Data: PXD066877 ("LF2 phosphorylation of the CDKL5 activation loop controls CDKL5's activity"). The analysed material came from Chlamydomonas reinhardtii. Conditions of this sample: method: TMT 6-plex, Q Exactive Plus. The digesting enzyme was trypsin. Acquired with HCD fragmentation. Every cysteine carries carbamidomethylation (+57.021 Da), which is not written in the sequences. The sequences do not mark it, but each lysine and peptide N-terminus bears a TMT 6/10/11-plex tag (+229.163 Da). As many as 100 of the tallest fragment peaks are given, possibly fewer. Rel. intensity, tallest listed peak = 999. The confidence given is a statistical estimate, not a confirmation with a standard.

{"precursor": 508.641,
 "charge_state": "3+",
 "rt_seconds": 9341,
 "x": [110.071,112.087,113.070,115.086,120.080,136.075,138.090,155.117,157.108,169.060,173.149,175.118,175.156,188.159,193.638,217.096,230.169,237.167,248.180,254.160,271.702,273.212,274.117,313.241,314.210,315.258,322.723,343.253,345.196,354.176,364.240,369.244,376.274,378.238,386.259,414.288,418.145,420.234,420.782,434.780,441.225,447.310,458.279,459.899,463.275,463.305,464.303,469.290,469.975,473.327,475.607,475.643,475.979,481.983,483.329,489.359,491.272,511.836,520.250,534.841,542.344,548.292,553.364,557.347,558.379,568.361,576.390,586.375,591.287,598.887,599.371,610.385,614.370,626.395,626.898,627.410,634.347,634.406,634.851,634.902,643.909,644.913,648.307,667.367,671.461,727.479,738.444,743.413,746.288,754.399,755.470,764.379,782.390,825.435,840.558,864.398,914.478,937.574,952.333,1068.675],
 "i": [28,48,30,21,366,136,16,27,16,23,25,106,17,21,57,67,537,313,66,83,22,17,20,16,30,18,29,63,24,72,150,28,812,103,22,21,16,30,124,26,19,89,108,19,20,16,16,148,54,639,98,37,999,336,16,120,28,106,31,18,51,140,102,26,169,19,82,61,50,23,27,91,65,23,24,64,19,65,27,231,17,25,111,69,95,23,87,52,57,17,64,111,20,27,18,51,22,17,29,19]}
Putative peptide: RLAGQLS(ph)IK
Reliability: confident, 99%
Modified residues: phosphorylation on S7
Backbone bonds with an ion: 6 of 8
Assignments:
immonium R-NH3	112.087
b1(2+)	193.638
whole tag	230.169
b4(2+)	314.210
y1	376.274
b5(2+)	378.238
b6(2+)	434.780
b7-H3PO4(2+)	469.290
prec-H3PO4(3+)	475.979
y2	489.359
b3-NH3	553.364
y3-H3PO4	558.379
b4-NH3	610.385
b4	627.410
y4-H3PO4	671.461
a5	727.479
b5-NH3	738.444
b5	755.470
b7-H3PO4	937.574